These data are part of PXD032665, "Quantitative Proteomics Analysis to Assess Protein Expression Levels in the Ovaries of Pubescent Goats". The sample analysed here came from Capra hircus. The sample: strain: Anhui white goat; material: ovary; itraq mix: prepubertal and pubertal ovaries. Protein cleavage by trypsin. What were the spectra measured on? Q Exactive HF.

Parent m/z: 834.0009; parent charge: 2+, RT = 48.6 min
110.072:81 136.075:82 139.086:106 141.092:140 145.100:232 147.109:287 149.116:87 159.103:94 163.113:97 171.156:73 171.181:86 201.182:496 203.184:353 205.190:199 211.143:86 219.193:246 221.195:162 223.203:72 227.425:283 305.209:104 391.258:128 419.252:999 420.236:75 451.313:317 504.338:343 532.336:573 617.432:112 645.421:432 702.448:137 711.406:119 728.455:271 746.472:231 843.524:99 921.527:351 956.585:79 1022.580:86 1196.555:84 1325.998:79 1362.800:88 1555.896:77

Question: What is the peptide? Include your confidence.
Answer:
#1 [iTRAQ8plex]-NLLTPLMEK[iTRAQ8plex]	confident, 99%

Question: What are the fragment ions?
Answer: 419.252: b1 | 532.336: b2 | 645.421: b3 | 921.527: y5 | 504.338: a2 | 451.313: y1 | 728.455: b4-H2O | 746.472: b4 | 391.258: a1 | 711.406: y3 | 617.432: a3 | 305.209: intact tag | 843.524: b5 | 211.143: internal PL | 1022.580: y6 | 956.585: b6

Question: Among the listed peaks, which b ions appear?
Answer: b1, b2, b3, b4, b5 and b6.

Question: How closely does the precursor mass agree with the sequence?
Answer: We calculate m/z 834.0047, so the error is -4.6 ppm.

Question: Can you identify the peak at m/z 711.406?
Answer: The peak at m/z 711.406 is assigned to y3, which represents the last 3 residues (MEK), charge 1+.